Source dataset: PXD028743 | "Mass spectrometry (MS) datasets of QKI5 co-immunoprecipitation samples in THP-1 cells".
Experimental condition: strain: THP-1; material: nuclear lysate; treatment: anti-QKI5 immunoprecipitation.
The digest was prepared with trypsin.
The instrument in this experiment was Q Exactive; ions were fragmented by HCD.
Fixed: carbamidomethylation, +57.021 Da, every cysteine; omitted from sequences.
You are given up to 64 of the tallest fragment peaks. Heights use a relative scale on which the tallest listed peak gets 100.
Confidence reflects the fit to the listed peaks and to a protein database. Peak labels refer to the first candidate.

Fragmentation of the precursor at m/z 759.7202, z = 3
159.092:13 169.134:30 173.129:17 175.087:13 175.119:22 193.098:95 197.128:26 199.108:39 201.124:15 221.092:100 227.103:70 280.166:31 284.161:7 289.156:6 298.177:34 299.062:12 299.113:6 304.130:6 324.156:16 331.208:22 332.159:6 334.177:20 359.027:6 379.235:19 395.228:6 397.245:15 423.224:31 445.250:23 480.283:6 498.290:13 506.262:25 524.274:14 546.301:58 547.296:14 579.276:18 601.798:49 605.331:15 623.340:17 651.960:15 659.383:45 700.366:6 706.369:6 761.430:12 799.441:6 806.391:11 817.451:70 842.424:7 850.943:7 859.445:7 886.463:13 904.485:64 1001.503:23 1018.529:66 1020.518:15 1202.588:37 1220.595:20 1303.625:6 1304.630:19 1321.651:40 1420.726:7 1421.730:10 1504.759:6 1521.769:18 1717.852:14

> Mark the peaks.
175.119  y1+ +R
331.208  y3+ +GV
445.250  y4+ +N
546.301  y5+ +T
659.383  y6+ +L
817.451  y8+ +GT
904.485  y9+ +S
1018.529  y10+ +N
1220.595  y11+ +W[Oxidation]
1321.651  y12+ +T
1420.726  y13+ +V
1521.769  y14+ +T
859.445  y16++ +PV
221.092  b2+ +GY
334.177  b3+ +L
799.441  y8-H2O+
886.463  y9-H2O+
1001.503  y10-NH3+
1202.588  y11-H2O+
601.798  y11-H2O++
1303.625  y12-H2O+
1304.630  y12-NH3+
1504.759  y14-NH3+
850.943  y16-NH3++
1020.518  y19-NH3++
193.098  a2+
169.134  int(PV-CO)
173.129  int(VT-CO)
197.128  int(PV)
199.108  int(PE-CO)
201.124  int(VT)
227.103  int(PE)
280.166  int(PVT-H2O)
298.177  int(PVT)
304.130  int(TW[Oxidation])
324.156  int(PEP)
397.245  int(PVTV)
423.224  int(PEPV)
498.290  int(PVTVT)
524.274  int(PEPVT)
623.340  int(PEPVTV)
700.366  int(PVTVTW[Oxidation])
159.092  imm(W)
1421.730  y13+ isotope

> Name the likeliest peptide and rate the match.
GYLPEPVTVTW[Oxidation]NSGTLTNGVR (0.90)

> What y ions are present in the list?
y1, y3, y4, y5, y6, y8, y9, y10, y11, y12, y13, y14 and y16.

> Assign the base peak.
It is b2+ at m/z 221.092: the first 2 residues (GY), charge 1+.